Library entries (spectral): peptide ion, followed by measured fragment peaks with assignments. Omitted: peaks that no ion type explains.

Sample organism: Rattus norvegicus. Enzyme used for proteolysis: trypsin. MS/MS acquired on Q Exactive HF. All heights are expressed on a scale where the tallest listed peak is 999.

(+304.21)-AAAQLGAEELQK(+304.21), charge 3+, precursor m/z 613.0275
(171.1127 28) "int(LG)"
(173.0919 24) "int(AE-CO)"
(201.0868 73) "int(AE)"
(241.0818 44) "int(EE-H2O)"
(242.1499 41) "int(QL)"
(258.1083 51) "int(GAE)"
(259.0924 101) "int(EE)"
(305.2143 54) "tag ion"
(330.1295 31) "int(AEE)"
(371.1922 29) "int(ELQ)"
(376.2513 68) "b1"
(387.1511 23) "int(GAEE)"
(447.2884 165) "b2"
(451.3197 452) "y1"
(518.3255 310) "b3"
(561.3697 45) "y2-H2O"
(562.3512 219) "y2-NH3"
(579.3782 391) "y2"
(618.3891 61) "a4"
(646.3841 999) "b4"
(692.4622 209) "y3"
(731.4734 30) "a5"
(759.4681 406) "b5"
(799.4622 56) "b6-NH3"
(803.4944 22) "y4-H2O"
(816.4894 572) "b6"
(821.5046 88) "y4"
(887.5262 181) "b7"
(950.5467 45) "y5"
(1016.5699 61) "b8"
(1078.6051 23) "y7"
(1145.6117 72) "b9"
Confidence: confident, 99%

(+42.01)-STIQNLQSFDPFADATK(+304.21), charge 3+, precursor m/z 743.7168
(120.0807 344) "immonium F"
(213.0868 394) "b2-H2O"
(217.1334 317) "int(PF-CO)"
(231.0974 73) "b2"
(242.1498 127) "int(IQ)"
(243.1086 144) "int(QN)"
(245.1283 190) "int(PF)"
(316.1656 128) "int(PFA)"
(316.1865 132) "a3"
(326.1709 284) "b3-H2O"
(344.1814 328) "b3"
(350.1344 61) "int(SFD)"
(356.1926 183) "int(IQN)"
(360.1552 72) "int(FDP)"
(431.1921 341) "int(DPFA)"
(451.3196 748) "y1"
(472.2395 75) "b4"
(478.1928 69) "int(QSFD)"
(552.3674 999) "y2"
(569.2557 80) "b5-NH3"
(586.2827 167) "b5"
(605.3938 129) "y3-H2O"
(623.4043 497) "y3"
(699.3672 249) "b6"
(720.4211 143) "y4-H2O"
(738.4313 652) "y4"
(791.4576 151) "y5-H2O"
(809.4681 450) "y5"
(938.5255 62) "y6-H2O"
(956.5366 99) "y6"
(1035.5787 247) "y7-H2O"
(1053.5894 416) "y7"
Confidence: confident, 99%

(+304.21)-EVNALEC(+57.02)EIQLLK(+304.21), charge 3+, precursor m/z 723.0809
(242.1500 67) "int(IQ)"
(272.0701 52) "int(EC(+57.02)-H2O)"
(290.0805 178) "int(EC(+57.02))"
(305.2146 90) "tag ion"
(434.2571 79) "b1"
(451.3201 777) "y1"
(533.3259 81) "b2"
(564.4041 654) "y2"
(647.3674 372) "b3"
(677.4887 294) "y3"
(718.4059 999) "b4"
(787.5365 58) "y4-H2O"
(788.5200 108) "y4-NH3"
(805.5474 175) "y4"
(831.4894 649) "b5"
(918.6313 54) "y5"
(960.5329 679) "b6"
(1120.5637 93) "b7"
(1249.6068 234) "b8"
(1362.6913 54) "b9"
Confidence: confident, 99%

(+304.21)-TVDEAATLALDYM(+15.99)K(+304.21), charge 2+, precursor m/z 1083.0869
(305.2142 328) "tag ion"
(406.2618 487) "b1"
(451.3196 627) "y1"
(505.3299 325) "b2"
(534.3569 364) "y2-CH4SO"
(598.3550 198) "y2"
(620.3571 900) "b3"
(697.4203 748) "y3-CH4SO"
(749.3998 707) "b4"
(761.4183 551) "y3"
(812.4468 482) "y4-CH4SO"
(820.4366 863) "b5"
(876.4448 319) "y4"
(891.4736 913) "b6"
(925.5305 438) "y5-CH4SO"
(974.5112 395) "b7-H2O"
(989.5292 250) "y5"
(992.5212 801) "b7"
(996.5684 577) "y6-CH4SO"
(1087.5955 556) "b8-H2O"
(1105.6064 608) "b8"
(1109.6520 272) "y7-CH4SO"
(1176.6428 999) "b9"
(1210.7004 341) "y8-CH4SO"
(1281.7375 274) "y9-CH4SO"
(1289.7272 405) "b10"
(1404.7542 888) "b11"
(1481.8173 218) "y11-CH4SO"
(1539.8228 211) "a12"
(1567.8171 203) "b12"
Confidence: confident, 99%